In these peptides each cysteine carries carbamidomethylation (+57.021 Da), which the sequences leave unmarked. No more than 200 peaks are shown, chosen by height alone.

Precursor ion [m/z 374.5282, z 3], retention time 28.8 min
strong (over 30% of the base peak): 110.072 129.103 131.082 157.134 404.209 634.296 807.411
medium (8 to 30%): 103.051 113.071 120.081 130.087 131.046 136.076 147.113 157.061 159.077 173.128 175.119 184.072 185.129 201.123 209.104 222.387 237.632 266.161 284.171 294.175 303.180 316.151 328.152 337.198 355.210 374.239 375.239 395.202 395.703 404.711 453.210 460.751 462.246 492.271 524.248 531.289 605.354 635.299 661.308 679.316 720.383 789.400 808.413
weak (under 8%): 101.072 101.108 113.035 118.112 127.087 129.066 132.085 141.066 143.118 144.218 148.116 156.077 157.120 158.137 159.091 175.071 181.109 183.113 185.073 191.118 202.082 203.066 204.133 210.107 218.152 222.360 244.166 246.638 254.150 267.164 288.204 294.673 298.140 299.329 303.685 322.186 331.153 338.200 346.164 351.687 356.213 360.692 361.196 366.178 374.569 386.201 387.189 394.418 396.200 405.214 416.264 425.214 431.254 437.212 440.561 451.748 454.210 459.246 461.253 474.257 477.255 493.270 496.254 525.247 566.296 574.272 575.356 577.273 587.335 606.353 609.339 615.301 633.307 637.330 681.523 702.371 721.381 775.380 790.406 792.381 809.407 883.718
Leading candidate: (carb)-SALSDLHAHK
Assignment confidence: 99%
Modified residues: carbamylation on the N-terminus
Mass error: +0.2 ppm
Explained intensity: 49%
Source protein: Hemoglobin subunit alpha (HBA1, P69905)
Residues: 82-91
Measured neutral mass: 1120.563 Da
Residues whose order the peaks leave open: none
Fragment ions: K immonium 101.108; a1+ 103.051; H immonium 110.072; y1-H2O+ 129.103; y1-NH3+ 130.087; b1+ 131.046; y1+ 147.113; y1+ M+1 148.116; b2-H2O+ 184.072; b2+ 202.082; y4++ 246.638; y2-H2O+ 266.161; y2-H2O+ M+1 267.164; y2+ 284.171; internal LSD-H2O 298.140; y5++ 303.180; y5++ M+1 303.685; internal LSD 316.151; internal LHA 322.186; y3-H2O+ 337.198; y3-H2O+ M+1 338.200; internal HAH 346.164; y6-H2O++ 351.687; y3+ 355.210; y3+ M+1 356.213; y6++ 360.692; y6++ M+1 361.196; internal DLH 366.178; internal ALSD 387.189; y7-H2O++ 395.202; y7-H2O++ M+1 395.703; y7++ 404.209; y7++ M+1 404.711; y7++ M+2 405.214; internal DLHA 437.212; y8-H2O++ 451.748; internal SDLH 453.210; internal SDLH M+1 454.210; internal LHAH 459.246; y8++ 460.751; y8++ M+1 461.253; y4-H2O+ 474.257; y4+ 492.271; y4+ M+1 493.270; y5+ 605.354; y5+ M+1 606.353; y6-H2O+ 702.371; y6+ 720.383; y6+ M+1 721.381; y7-H2O+ 789.400; y7-H2O+ M+1 790.406; y7+ 807.411; y7+ M+1 808.413

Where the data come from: This one is from Homo sapiens. The sample: material: liver tissue; method: LC-MS/MS, Q Exactive HF. Tandem mass spectra were obtained by HCD.